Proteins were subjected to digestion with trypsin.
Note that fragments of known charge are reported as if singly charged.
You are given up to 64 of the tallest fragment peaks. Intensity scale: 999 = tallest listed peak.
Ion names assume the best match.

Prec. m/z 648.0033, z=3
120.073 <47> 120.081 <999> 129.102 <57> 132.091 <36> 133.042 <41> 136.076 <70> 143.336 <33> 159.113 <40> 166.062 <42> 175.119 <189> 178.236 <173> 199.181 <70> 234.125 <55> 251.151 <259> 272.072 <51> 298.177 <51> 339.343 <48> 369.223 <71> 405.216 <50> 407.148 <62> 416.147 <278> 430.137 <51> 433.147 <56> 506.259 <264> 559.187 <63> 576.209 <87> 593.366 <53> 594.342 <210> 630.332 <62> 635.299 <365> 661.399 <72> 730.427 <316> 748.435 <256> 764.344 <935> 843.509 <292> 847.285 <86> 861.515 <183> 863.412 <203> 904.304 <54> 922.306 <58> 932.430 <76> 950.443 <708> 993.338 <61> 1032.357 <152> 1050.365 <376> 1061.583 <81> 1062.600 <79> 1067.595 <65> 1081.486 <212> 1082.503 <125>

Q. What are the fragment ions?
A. 175.119 is y(1) +R; 506.259 is y(4) +TTE; 635.299 is y(5) +E; 764.344 is y(6) +E; 863.412 is y(7) +V; 950.443 is y(8) +S; 1081.486 is y(9) +M; 251.151 is b(2) +LH; 661.399 is b(6); 748.435 is b(7) +S; 861.515 is b(8) +L; 932.430 is y(8)-H2O; 730.427 is b(7)-H2O; 843.509 is b(8)-H2O; 1061.583 is b(10)-H2O; 298.177 is internal PSL

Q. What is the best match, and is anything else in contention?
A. LHPSLLSLMSVEETTER
P(correct): 99%

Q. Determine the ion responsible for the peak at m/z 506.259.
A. m/z 506.259 corresponds to y(4), i.e. the last 4 residues (TTER), charge 1+.